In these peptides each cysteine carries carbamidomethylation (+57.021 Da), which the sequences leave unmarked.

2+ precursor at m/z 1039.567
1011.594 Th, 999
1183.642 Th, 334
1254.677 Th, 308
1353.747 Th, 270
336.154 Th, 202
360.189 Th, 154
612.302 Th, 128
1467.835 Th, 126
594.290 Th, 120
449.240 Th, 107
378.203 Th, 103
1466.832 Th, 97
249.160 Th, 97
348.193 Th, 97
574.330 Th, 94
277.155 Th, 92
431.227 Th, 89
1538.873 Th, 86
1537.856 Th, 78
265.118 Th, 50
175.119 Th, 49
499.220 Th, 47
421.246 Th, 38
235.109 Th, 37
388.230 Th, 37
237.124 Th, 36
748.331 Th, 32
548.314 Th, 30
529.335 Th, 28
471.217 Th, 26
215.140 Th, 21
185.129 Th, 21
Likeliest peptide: YITYAIVAGDPNIISVNVR (secure, 99%)
PTMs: none; Share of listed intensity explained: 93%; Backbone bonds with an ion: 11 of 18; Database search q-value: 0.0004; Stretches of unproven order: Y1-I2, G9-D10, P11-I14, S15-V16, N17-V18
Assignments:
y1	175.119
int. AI	185.129
int. IT	215.140
int. YA	235.109
int. TY-CO	237.124
a2	249.160
int. TY	265.118
b2	277.155
int. TYA	336.154
int. YAI	348.193
b3-H2O	360.189
b3	378.203
y3	388.230
int. ITYA	449.240
y5	574.330
b5-H2O	594.290
b5	612.302
y9	1011.594
y11	1183.642
y12	1254.677
y13	1353.747
y14	1466.832
y14 iso1	1467.835
y15	1537.856
y15 iso1	1538.873

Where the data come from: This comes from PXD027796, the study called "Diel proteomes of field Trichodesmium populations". The protein sample was treated with trypsin for digestion. Mass spectrometer: Q Exactive HF.